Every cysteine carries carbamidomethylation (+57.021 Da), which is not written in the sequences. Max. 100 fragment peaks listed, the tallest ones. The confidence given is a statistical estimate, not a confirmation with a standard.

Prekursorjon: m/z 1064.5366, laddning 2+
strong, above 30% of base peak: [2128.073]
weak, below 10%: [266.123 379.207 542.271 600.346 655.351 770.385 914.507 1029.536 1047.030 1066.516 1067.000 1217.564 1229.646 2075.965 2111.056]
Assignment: HQLYIDETVN[+0.9840]SNIPTNLR (highly likely, 95%)
Chemical formula: C92H146N26O32
Precursor mass error: -0.5 ppm
Explained intensity: 88%
Bonds covered: 9 of 17
Protein: Fibrinogen beta chain (FGB, P02675)
Protein's organism: Homo sapiens
Observed mass: 2127.059 Da
Residues whose order the peaks leave open: H1-Q2, T8-V9, S11-I13, P14-R18
Explained peaks: parent at 2128.073 | y5 at 600.346 | b6 at 770.385 | b4 at 542.271 | b3 at 379.207 | b2 at 266.123 | b5 at 655.351 | y8 at 914.507 | y9 at 1029.536 | y11 at 1229.646

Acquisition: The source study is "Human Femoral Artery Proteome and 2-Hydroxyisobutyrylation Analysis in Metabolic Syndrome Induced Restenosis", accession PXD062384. The material is from Homo sapiens. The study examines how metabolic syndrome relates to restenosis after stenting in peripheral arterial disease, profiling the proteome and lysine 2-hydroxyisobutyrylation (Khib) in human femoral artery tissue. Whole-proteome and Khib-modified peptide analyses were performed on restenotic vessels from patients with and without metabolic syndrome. The peptides come from proteins digested with trypsin. Analysis was carried out on timsTOF Pro. Processing: isotope clusters collapsed and converted to charge 1; other peaks left as measured.